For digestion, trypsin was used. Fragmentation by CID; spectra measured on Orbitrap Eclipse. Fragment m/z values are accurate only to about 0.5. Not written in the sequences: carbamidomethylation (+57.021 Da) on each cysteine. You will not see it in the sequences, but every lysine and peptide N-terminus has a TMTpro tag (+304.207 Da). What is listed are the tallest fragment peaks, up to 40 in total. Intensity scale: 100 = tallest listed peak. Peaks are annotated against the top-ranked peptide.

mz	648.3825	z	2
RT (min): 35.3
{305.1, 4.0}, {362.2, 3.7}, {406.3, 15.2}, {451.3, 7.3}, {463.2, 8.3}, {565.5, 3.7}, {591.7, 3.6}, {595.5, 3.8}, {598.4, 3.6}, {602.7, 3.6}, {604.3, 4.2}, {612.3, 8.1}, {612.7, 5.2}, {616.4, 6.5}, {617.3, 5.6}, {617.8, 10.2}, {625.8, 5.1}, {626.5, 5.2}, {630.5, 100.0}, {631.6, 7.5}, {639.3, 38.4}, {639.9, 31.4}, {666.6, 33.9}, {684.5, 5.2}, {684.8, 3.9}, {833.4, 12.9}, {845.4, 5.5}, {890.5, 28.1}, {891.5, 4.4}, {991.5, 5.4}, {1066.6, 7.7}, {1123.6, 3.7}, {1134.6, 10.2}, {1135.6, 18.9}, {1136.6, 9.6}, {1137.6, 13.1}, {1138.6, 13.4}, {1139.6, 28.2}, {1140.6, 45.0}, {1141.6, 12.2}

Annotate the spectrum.
y1 +K 451.3
y2 +N 565.5
y5 +PGN 833.4
y6 +G 890.5
b1 +T 406.3
b2 +G 463.2
b4 +PG 617.3
b6 +NN 845.4
p-H2O²⁺ 639.3
y6 iso1 891.5

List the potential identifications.
TGPGNNK [99%]

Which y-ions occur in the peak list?
y1, y2, y5 and y6.

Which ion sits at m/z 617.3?
The ion b4 gives the peak at m/z 617.3; it corresponds to the first 4 residues (TGPG), charge 1+.

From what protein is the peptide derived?
Putative secreted protease (KY5_3060c, A0A291Q939), residues 331 to 337.

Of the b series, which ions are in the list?
b1, b2, b4 and b6.